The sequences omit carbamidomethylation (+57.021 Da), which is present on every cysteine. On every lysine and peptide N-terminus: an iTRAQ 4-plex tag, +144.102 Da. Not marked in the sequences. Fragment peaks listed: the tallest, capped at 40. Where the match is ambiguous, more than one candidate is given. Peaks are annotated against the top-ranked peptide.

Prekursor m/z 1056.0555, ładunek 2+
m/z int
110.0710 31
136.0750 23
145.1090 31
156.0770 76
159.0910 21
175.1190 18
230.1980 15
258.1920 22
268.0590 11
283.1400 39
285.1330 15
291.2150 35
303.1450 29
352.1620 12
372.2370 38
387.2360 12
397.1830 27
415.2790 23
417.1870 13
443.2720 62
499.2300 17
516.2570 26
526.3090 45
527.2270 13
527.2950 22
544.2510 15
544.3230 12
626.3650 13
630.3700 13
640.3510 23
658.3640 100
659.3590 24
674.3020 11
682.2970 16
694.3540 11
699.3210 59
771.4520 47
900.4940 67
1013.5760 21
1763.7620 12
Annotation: 110.0710 = immonium H, 145.1090 = tag ion, 156.0770 = y1, 230.1980 = a1, 258.1920 = b1, 283.1400 = int QPG, 285.1330 = y2-H2O, 303.1450 = y2, 372.2370 = b2, 397.1830 = int PGQN, 415.2790 = a3, 417.1870 = y3, 443.2720 = b3, 526.3090 = b4-H2O, 527.2950 = b4-NH3, 544.2510 = int PGQNF, 544.3230 = b4, 630.3700 = a5, 640.3510 = b5-H2O, 658.3640 = b5, 682.2970 = y6-NH3, 699.3210 = y6, 771.4520 = b6, 900.4940 = b7, 1013.5760 = b8
Sequence: LNATNIELATVQPGQNFH 0.99
Modifications: only the fixed ones | Formula: C90[13C]3H147N26[15N]O29 | Explained intensity: 77% | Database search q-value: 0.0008 | Specificity: one end was not made by the enzyme

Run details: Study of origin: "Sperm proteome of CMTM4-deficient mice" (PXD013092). Species of origin: Mus musculus. Sample conditions: material: sperm; itraq mix: Cmtm4 knockout and wild type. The sample was digested using trypsin. The experiment used Q Exactive as its mass spectrometer.